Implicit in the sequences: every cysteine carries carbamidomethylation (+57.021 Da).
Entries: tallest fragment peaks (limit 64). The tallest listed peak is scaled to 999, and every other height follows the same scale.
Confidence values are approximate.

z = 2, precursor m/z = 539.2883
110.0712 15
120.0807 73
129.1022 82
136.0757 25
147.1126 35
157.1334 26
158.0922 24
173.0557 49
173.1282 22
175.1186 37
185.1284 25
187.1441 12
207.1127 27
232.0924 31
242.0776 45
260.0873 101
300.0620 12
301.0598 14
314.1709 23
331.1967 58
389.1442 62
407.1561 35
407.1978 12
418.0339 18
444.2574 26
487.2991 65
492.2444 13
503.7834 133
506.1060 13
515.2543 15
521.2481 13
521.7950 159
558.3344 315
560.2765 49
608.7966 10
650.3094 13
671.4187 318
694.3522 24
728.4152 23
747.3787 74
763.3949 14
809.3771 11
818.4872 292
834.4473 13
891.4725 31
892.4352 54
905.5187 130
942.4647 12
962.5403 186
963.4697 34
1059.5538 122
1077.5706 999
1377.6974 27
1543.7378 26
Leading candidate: DGSFLARPSK
Reliability: confident
Molecular formula: C47H76N14O15; Precursor error: +0.5 ppm; Matched intensity: 75%; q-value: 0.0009; Source protein: Tyrosine-protein phosphatase non-receptor type 11 (PTPN11, Q06124); Position in protein: 26-35; Taxon: Homo sapiens; Residues the ladder does not order: P8-S9
Peak assignments:
* 120.0807 = immonium F
* 129.1022 = y1-H2O
* 147.1126 = y1
* 157.1334 = int. LA-CO
* 173.0557 = b2
* 185.1284 = int. LA
* 232.0924 = a3
* 242.0776 = b3-H2O
* 260.0873 = b3
* 314.1709 = y3-NH3
* 331.1967 = y3
* 389.1442 = b4-H2O
* 407.1561 = b4
* 444.2574 = y8-H2O++
* 487.2991 = y4
* 558.3344 = y5
* 671.4187 = y6
* 747.3787 = b7
* 818.4872 = y7
* 905.5187 = y8
* 962.5403 = y9
* 1077.5706 = precursor

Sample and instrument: Taxonomy: Homo sapiens. The digesting enzyme was trypsin. Run on Orbitrap Fusion Lumos. Peaks come from MaxQuant's processed lists, in which most multiply charged fragments are given as 1+.